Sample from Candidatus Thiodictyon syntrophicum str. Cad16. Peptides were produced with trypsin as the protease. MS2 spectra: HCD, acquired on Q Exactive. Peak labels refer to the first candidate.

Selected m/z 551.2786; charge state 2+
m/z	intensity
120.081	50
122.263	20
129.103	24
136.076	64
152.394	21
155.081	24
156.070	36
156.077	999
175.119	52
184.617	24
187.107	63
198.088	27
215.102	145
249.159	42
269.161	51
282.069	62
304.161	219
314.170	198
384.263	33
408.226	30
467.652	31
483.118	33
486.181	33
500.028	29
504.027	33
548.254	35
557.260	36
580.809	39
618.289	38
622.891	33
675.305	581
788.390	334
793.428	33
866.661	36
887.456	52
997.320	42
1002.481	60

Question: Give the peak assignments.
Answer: 175.119 is y(1), 187.107 is a(2), 215.102 is b(2), 304.161 is y(2), 314.170 is b(3), 618.289 is y(5), 675.305 is y(6), 788.390 is y(7), 887.456 is y(8), 1002.481 is y(9)

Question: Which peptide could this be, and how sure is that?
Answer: VDVLGAQDER (99%)